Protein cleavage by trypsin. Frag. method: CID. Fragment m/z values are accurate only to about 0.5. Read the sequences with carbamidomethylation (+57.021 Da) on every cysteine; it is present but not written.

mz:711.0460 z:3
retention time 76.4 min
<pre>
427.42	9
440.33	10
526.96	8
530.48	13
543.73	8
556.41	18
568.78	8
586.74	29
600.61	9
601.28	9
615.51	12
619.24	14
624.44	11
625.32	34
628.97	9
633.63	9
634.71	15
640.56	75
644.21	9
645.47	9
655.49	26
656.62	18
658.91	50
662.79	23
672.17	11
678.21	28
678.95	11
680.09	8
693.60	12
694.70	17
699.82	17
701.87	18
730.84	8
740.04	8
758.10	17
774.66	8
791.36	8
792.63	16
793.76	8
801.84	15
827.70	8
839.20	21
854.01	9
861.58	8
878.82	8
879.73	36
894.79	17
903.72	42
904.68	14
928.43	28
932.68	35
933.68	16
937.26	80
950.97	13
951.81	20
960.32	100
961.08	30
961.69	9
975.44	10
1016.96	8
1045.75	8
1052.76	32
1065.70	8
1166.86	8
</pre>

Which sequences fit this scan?
VLIENEK[Label:13C(6)15N(2)]DHLSAEDVYLK[Label:13C(6)15N(2)] (prob. 99%)

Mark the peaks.
530.48 = y4, 645.47 = y5 +D, 774.66 = y6 +E, 1045.75 = y9 +LSA, 839.20 = y14^2, 903.72 = y15^2 +E, 960.32 = y16^2 +I, 543.73 = b9^2, 600.61 = b10^2 +L, 644.21 = b11^2 +S, 640.56 = y16^3 or y11-H2O^2, 932.68 = b16^2 or y8